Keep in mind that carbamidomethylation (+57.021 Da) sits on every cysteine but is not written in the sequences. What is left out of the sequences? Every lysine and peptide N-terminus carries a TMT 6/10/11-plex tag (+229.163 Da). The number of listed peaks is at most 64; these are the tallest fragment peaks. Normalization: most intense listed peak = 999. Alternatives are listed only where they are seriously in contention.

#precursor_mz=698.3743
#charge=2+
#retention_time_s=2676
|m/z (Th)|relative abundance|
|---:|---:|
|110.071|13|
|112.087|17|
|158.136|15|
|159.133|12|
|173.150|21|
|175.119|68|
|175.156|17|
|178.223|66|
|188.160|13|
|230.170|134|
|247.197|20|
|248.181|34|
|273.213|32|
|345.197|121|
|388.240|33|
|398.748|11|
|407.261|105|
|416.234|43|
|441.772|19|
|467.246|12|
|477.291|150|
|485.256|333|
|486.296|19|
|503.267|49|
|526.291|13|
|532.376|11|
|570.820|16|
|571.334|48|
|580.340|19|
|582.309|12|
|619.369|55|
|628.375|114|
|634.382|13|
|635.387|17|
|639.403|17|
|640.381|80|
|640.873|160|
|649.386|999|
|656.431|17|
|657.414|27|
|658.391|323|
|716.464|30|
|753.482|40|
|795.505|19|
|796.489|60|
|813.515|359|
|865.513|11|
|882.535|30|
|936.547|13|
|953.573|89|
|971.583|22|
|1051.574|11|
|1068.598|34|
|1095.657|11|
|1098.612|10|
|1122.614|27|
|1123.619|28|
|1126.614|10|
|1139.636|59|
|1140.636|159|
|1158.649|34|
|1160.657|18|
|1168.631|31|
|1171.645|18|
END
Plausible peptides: {"DAS[+79.9663]PPSKR": "99%"}
Mods: phosphorylation on S3 | Explained intensity: 60% | Protein: Death domain-associated protein 6 (Daxx, O35613) | Species: Mus musculus | Neutral mass: 1394.734 Da
Explained peaks:
175.119 → y1
532.376 → y2
716.464 → y4
813.515 → y5
407.261 → y5++
345.197 → b1
416.234 → b2
795.505 → y5-H2O
796.489 → y5-NH3
398.748 → y5-NH3++
882.535 → y6-H3PO4
441.772 → y6-H3PO4++
953.573 → y7-H3PO4
477.291 → y7-H3PO4++
485.256 → b3-H3PO4
582.309 → b4-H3PO4
388.240 → a2
649.386 → precursor-H3PO4++
639.403 → PPSK internal
112.087 → Imm-R-NH3
230.170 → whole tag

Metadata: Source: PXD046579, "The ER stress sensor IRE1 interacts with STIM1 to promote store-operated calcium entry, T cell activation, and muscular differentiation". Organism(s): Mus musculus. Sample details: strain: mouse embryonic fibroblasts; material: cells; medium: 25 mM glucose medium; extract: Fe-NTA phosphopeptide enrichment; mixed genotypes: IRE1 knockout and IRE1 knockout with IRE1-HA re-expression. The proteins underwent trypsin digestion. Note that the data were acquired on Orbitrap Fusion Lumos with HCD fragmentation.